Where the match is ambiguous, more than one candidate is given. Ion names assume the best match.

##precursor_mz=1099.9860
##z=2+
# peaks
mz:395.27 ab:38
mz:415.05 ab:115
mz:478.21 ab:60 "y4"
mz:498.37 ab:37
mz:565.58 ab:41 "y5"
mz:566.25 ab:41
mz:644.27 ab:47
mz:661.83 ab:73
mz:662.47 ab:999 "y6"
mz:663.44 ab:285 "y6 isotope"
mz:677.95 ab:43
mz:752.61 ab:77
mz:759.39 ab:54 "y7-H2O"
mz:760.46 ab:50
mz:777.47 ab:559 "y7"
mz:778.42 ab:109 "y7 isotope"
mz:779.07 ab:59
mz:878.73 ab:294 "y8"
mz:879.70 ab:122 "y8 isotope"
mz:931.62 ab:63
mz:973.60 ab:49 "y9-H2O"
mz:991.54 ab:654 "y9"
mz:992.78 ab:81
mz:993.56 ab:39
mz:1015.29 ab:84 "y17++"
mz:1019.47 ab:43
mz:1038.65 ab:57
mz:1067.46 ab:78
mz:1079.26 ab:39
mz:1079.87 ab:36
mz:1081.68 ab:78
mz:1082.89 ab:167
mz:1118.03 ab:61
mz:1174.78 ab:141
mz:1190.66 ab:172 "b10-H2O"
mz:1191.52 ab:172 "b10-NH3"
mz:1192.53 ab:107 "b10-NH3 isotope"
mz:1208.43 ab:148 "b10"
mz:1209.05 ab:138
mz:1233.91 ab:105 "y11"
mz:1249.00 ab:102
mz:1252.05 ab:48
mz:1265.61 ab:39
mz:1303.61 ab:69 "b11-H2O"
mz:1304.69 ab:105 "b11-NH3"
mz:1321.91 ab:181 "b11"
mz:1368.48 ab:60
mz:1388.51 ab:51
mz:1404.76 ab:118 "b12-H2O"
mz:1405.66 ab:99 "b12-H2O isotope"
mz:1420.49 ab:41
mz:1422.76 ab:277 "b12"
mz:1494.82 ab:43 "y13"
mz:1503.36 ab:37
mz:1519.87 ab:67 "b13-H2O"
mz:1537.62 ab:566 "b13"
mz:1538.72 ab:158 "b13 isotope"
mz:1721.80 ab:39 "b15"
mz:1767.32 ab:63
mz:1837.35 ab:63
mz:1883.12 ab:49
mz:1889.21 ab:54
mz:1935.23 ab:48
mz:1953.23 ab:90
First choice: GLFDEE(me)M(ox)NEILTDPSDDTK [toss-up]; alternatively GLFDE(me)EM(ox)NEILTDPSDDTK [toss-up]; alternatively GLFD(me)EEM(ox)NEILTDPSDDTK [long shot]
The peaks do not settle the modification site.
Protein: Plectin (PLEC, Q15149)
Taxon: Homo sapiens
Measured neutral mass: 2197.957 Da

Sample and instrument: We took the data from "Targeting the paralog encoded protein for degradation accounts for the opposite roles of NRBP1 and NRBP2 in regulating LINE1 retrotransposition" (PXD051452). The sample derives from Homo sapiens. Experimental condition: strain: MCF-7; material: cells; extract: immunoprecipitate, in-gel trypsin digest. enzyme=trypsin. Fragments were measured at unit resolution, so match them within 0.5 m/z.